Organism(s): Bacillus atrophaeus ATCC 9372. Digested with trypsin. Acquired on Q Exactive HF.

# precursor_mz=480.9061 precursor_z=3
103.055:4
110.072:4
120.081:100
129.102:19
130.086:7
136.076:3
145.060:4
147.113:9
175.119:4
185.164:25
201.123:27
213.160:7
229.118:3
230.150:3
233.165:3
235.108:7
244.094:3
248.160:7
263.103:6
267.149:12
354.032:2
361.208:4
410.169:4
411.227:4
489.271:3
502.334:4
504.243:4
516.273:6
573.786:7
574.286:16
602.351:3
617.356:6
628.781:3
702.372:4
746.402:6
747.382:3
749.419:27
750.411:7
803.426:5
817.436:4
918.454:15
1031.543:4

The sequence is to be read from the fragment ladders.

Taking the precursor at m/z 480.9061 with its charge of 3+, we get a neutral mass of 1439.696 Da.

In the y series, reading runs from the C-terminus and begins at water plus a proton (19.018):
y1 147.113: +128.095 = K
y2 248.160: +101.047 = T
y3 411.227: +163.067 = Y
y4 574.286: +163.059 = Y
y5 702.372: +128.086 = K
y6 803.426: +101.054 = T
y7 918.454: +115.028 = D
y8 1031.543: +113.089 = L/I
Difference between MH+ and the last y ion: 409.16 = a gap, left open

Together the steps give (409.16 Da)LDTKYYTK, with each open stretch written as its mass. Read L as L or I.

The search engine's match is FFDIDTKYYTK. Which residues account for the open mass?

FFD accounts for the 409.16 gap (calc. 409.164).
Calculated mass 1439.697 Da; observed 1439.696 Da.

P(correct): 99%
Fragment assignments:
- 147.113: y1+
- 248.160: y2+
- 411.227: y3+
- 574.286: y4+
- 702.372: y5+
- 803.426: y6+
- 918.454: y7+
- 1031.543: y8+
- 516.273: y8++
- 573.786: y9++
- 410.169: b3+
- 129.102: y1-H2O+
- 130.086: y1-NH3+
- 230.150: y2-H2O+
- 267.149: a2+
- 201.123: internal DI-CO
- 229.118: internal DI
- 235.108: internal FD-CO
- 263.103: internal FD
- 120.081: imm F
- 136.076: imm Y